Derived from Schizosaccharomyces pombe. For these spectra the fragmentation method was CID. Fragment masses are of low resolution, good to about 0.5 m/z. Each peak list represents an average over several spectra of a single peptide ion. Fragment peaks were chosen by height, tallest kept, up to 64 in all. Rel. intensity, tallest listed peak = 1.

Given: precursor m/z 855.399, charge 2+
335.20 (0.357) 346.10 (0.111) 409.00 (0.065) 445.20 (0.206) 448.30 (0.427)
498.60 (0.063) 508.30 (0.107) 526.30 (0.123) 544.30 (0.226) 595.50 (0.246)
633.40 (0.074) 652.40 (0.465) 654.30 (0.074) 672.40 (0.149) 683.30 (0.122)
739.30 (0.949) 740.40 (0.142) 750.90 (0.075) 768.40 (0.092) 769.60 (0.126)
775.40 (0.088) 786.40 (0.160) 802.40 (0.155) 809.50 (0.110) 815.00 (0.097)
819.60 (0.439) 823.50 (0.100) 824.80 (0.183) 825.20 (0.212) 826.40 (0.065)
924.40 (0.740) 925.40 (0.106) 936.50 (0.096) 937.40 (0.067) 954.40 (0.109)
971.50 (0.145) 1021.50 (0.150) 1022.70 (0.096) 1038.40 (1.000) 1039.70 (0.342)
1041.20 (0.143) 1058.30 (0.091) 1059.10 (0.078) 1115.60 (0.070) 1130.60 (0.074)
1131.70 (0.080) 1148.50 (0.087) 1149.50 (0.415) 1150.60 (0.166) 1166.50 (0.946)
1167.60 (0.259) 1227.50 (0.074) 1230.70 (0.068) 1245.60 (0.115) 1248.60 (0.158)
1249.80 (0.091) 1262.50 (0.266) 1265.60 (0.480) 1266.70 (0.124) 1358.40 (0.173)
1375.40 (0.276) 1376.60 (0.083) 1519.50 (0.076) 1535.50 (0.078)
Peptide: TDEVVQNGQSGFIC(cam)R
P(correct): 99%
Mods: carbamidomethylation on C14; Backbone bonds with an ion: 11 of 14; Protein's organism: Schizosaccharomyces pombe; Stretches of unproven order: T1-E3, G8-Q9
Peak identities:
y2: 335.20
b3: 346.10
b4: 445.20
y3: 448.30
b5-H2O: 526.30
b5: 544.30
y4: 595.50
y11^2+: 633.40
y5: 652.40
b6-H2O: 654.30
b6: 672.40
y6: 739.30
y6 iso1: 740.40
b7-H2O: 768.40
b7: 786.40
y8: 924.40
y8 iso1: 925.40
b9-NH3: 954.40
b9: 971.50
y9-NH3: 1021.50
y9: 1038.40
b10: 1058.30
b11: 1115.60
y10-H2O: 1148.50
y10-NH3: 1149.50
y10-NH3 iso1: 1150.60
y10: 1166.50
y10 iso1: 1167.60
b12-NH3: 1245.60
y11-NH3: 1248.60
b12: 1262.50
y11: 1265.60
y11 iso1: 1266.70
b13: 1375.40
b13 iso1: 1376.60
b14: 1535.50